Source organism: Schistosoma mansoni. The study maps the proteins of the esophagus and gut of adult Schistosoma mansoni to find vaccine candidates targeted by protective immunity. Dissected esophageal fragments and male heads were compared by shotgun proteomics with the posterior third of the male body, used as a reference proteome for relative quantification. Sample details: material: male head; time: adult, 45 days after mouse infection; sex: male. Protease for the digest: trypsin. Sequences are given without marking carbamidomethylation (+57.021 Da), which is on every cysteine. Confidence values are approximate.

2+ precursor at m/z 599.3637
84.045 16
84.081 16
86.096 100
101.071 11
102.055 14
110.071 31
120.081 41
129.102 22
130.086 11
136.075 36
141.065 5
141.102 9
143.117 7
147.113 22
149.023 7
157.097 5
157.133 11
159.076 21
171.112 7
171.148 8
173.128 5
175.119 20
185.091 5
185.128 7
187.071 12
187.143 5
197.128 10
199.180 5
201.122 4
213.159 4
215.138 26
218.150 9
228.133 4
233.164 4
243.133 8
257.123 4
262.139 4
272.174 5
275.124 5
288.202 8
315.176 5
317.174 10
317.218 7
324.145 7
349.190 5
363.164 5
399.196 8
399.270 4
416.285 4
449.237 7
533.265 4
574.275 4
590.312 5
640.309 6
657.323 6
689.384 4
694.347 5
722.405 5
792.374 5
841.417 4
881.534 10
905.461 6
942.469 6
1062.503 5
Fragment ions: 84.05 -> imm(E-H2O) | 84.08 -> imm(K-NH3) | 86.10 -> imm(L/I) | 101.07 -> imm(Q) | 102.06 -> a1 | 129.10 -> y1-H2O | 130.09 -> y1-NH3 | 147.11 -> y1 | 201.12 -> y2-NH3 | 215.14 -> a2 | 218.15 -> y2 | 243.13 -> b2 | 317.22 -> y3 | 416.29 -> y4
Plausible peptides:
1) ELAQQVLVVAK 99%
Modified residues: none; Elemental formula: C54H96N14O16; Precursor error: -0.0 ppm; Measured neutral mass: 1196.713 Da; Order taken from the database: E1-L2, A3-L7